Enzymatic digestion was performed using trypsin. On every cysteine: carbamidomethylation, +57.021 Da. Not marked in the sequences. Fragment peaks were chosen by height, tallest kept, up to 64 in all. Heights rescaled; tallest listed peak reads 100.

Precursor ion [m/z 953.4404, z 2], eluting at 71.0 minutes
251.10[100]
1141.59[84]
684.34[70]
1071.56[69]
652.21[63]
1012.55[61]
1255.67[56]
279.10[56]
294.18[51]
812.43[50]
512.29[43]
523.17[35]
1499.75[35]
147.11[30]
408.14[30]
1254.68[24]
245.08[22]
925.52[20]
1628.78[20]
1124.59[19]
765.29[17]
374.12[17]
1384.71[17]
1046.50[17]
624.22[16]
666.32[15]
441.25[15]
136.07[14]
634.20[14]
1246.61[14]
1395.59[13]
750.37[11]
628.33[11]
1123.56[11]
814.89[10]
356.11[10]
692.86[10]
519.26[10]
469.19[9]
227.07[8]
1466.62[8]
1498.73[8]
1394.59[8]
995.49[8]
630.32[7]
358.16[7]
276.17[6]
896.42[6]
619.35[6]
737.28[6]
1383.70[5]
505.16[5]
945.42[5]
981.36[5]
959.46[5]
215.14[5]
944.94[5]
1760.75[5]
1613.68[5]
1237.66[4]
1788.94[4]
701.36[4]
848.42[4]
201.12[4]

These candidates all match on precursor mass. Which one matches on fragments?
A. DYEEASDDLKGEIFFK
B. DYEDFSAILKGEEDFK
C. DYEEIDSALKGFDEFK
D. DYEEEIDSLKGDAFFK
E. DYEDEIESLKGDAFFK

Option: E; peptide: DYEDEIESLKGDAFFK. A count of matched b and y ions gives 6 for A, 7 for B, 7 for C, 13 for D and 19 for E.

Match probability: 99%
Fragment annotation: 147.11 is y1, 294.18 is y2, 441.25 is y3, 512.29 is y4, 684.34 is y6, 812.43 is y7, 925.52 is y8, 1012.55 is y9, 1141.59 is y10, 1254.68 is y11, 1383.70 is y12, 1498.73 is y13, 279.10 is b2, 408.14 is b3, 523.17 is b4, 652.21 is b5, 765.29 is b6, 981.36 is b8, 1394.59 is b12, 276.17 is y2-H2O, 666.32 is y6-H2O, 1123.56 is y10-H2O, 1237.66 is y11-NH3, 505.16 is b4-H2O, 634.20 is b5-H2O, 251.10 is a2, 624.22 is a5, 944.94 is precursor-NH3^2, 201.12 is internal-SL, 227.07 is internal-ED-H2O, 245.08 is internal-ED, 356.11 is internal-EDE-H2O, 358.16 is internal-DEI, 374.12 is internal-EDE, 136.07 is imm(Y)